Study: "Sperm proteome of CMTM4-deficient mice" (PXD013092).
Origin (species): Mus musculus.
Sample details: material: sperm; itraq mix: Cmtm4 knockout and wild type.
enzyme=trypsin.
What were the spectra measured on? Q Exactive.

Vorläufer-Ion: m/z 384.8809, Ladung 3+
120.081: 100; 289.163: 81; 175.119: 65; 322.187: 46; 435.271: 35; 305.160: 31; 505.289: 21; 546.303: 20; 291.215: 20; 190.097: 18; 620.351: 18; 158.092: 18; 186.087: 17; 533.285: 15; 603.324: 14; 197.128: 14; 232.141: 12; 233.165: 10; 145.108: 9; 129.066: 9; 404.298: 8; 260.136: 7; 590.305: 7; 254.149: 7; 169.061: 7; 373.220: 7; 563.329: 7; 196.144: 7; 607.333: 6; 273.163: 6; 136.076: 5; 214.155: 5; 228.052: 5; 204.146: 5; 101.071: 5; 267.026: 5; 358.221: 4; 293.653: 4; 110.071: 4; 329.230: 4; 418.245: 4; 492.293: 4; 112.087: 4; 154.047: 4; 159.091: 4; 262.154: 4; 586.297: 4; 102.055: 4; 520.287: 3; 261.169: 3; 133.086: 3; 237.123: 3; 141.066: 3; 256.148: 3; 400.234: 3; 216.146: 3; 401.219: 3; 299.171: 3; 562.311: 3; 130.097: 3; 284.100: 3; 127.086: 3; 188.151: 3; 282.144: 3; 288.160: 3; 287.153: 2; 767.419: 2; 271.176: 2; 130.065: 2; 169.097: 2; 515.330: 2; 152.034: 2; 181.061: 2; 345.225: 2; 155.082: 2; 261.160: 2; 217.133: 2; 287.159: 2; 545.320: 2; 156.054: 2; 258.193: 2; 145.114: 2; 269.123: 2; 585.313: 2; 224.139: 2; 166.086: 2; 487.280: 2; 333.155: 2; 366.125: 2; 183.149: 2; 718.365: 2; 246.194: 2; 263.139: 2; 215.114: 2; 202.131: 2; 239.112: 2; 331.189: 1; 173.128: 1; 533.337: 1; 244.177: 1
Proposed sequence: [iTRAQ4plex]-SGPFGQIFR
Conf.: tentative, 50%
Could also be: [iTRAQ4plex]-SGPFGQLFR - tentative, 50%
I/L variants: identical fragment masses.
Fragment annotation under the best match: imm F = 120.081 | b2 = 289.163 | y1 = 175.119 | y2 = 322.187 | y3 = 435.271 | y2-NH3 = 305.160 | a4 = 505.289 | y4-NH3 = 546.303 | y5 = 620.351 | y1-NH3 = 158.092 | internal GQ = 186.087 | b4 = 533.285 | y5-NH3 = 603.324 | b1 = 232.141 | internal IF-CO = 233.165 | cleaved tag = 145.108 | b5 = 590.305 | y4 = 563.329 | a1 = 204.146 | imm Q = 101.071 | a3 = 358.221 | y3-NH3 = 418.245 | imm R-NH3 = 112.087 | a2 = 261.169 | internal GQI = 299.171 | a5 = 562.311 | internal GP-CO = 127.086 | y6 = 767.419 | internal GP = 155.082 | internal IF = 261.160 | y4-H2O = 545.320 | internal FGQ = 333.155 | b6 = 718.365